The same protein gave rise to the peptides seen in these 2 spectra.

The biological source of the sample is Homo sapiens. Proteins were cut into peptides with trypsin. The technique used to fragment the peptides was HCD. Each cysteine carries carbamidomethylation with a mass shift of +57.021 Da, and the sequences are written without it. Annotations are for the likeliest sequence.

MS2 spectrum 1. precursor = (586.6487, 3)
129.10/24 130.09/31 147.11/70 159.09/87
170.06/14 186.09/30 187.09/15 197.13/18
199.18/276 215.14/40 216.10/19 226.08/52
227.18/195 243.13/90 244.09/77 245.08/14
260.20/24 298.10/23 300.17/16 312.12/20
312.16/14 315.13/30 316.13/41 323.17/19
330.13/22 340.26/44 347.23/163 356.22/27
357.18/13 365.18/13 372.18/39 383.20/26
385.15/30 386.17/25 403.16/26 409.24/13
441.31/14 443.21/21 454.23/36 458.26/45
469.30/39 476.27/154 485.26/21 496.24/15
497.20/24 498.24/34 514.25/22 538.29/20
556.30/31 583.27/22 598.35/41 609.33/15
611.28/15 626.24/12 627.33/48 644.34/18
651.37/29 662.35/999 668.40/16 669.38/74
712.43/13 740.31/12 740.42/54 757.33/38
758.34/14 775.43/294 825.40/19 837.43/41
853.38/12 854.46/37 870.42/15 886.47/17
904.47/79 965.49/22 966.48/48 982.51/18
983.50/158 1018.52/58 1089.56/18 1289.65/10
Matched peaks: y1 +K = 147.11, y2 +I = 260.20, y3 +S = 347.23, y4 +E = 476.27, y5 +W = 662.35, y6 +I = 775.43, y7 +E = 904.47, y8 +N = 1018.52, y9 +A = 1089.56, y11 +Q[Deamidated]A = 1289.65, b2 +LL = 227.18, b3 +L = 340.26, b4 +E = 469.30, b5 +Q[Deamidated] = 598.35, b6 +A = 669.38, b7 +A = 740.42, b8 +N = 854.46, b9 +E = 983.50, y1-H2O = 129.10, y1-NH3 = 130.09, y4-H2O = 458.26, y5-H2O = 644.34, y5-NH3++ = 323.17, y7-H2O = 886.47, b6-H2O = 651.37, b8-NH3 = 837.43, b9-H2O = 965.49, b9-NH3 = 966.48, a2 = 199.18, a4 = 441.31, a7 = 712.43, internal AN = 186.09, internal LE-CO = 215.14, internal NE-CO = 216.10, internal NE-H2O = 226.08, internal LE = 243.13, internal NE = 244.09, internal IW = 300.17, internal EQ[Deamidated]A-H2O = 312.12, internal ANE = 315.13, internal WE = 316.13, internal EQ[Deamidated]A = 330.13, internal LLE = 356.22, internal NEI = 357.18, internal LEQ[Deamidated] = 372.18, internal WES-H2O = 385.15, internal Q[Deamidated]AAN = 386.17, internal WES = 403.16, internal LEQ[Deamidated]A = 443.21, internal LLEQ[Deamidated] = 485.26, imm W = 159.09
Likeliest peptide: LLLEQ[Deamidated]AANEIWESIK (very high, 99%)

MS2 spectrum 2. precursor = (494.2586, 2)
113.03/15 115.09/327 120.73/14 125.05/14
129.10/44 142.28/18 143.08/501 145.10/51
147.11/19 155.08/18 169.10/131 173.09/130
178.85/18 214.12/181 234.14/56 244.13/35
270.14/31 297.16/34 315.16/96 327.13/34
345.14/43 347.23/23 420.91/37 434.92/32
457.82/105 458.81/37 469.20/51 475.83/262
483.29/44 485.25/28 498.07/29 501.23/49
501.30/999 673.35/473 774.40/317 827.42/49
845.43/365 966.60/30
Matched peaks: y1 +K = 147.11, y2 +S = 234.14, y3 +L = 347.23, y5 +PG = 501.30, y7 +GD = 673.35, y8 +T = 774.40, y9 +A = 845.43, b2 +AA = 143.08, b3 +A = 214.12, b4 +T = 315.16, y1-H2O = 129.10, y5-H2O = 483.29, y9-H2O = 827.42, b4-H2O = 297.16, b6-H2O = 469.20, a2 = 115.09, precursor-H2O++ = 485.25, internal AT-CO = 145.10, internal PG = 155.08, internal AT = 173.09, internal AAT = 244.13, internal GDPG = 327.13, internal ATGD = 345.14
Likeliest peptide: AAATGDPGLSK (very high, 99%)

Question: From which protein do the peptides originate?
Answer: Ubiquitin-like modifier-activating enzyme ATG7 (ATG7, O95352).

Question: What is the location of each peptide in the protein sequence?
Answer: AAATGDPGLSK (2-12), LLLEQAANEIWESIK (103-117).

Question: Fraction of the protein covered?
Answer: 4% coverage, from 26 of 703 residues.